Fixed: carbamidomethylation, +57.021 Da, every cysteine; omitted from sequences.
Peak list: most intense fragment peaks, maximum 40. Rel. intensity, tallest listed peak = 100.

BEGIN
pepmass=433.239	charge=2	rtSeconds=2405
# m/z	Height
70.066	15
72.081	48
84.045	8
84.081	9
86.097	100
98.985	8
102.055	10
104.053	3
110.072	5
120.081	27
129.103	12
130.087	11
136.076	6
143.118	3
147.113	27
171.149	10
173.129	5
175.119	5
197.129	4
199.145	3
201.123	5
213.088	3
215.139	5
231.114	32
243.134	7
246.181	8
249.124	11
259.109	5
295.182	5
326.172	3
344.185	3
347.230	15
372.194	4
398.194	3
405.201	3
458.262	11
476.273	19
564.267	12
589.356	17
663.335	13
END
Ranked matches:
  EFLETVK (99%)
Monoisotopic mass: 864.4593 Da; Cleavages seen: 5 of 6; Taxon: Mus musculus; Precursor neutral mass: 864.463 Da; Order not fixed by the main ion series: E1-F2
Peak assignments: 147.113 -> y1, 246.181 -> y2, 347.230 -> y3, 476.273 -> y4, 589.356 -> y5, 295.182 -> y5^2+, 129.103 -> y1-H2O, 130.087 -> y1-NH3, 458.262 -> y4-H2O, 259.109 -> b2-H2O, 372.194 -> b3-H2O, 102.055 -> a1, 249.124 -> a2, 173.129 -> internal-TV-CO, 201.123 -> internal-TV, 215.139 -> internal-LE-CO, 243.134 -> internal-LE, 326.172 -> internal-LET-H2O, 344.185 -> internal-LET, 72.081 -> V immonium, 84.045 -> E-H2O immonium, 84.081 -> K-NH3 immonium, 86.097 -> L/I immonium, 120.081 -> F immonium

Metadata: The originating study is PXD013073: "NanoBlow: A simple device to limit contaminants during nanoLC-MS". The specimen is from Mus musculus. Sample details: material: brain tryptic digest; dose: 100 ng peptide injected. Digested with trypsin. MS2 spectra: HCD, acquired on Q Exactive.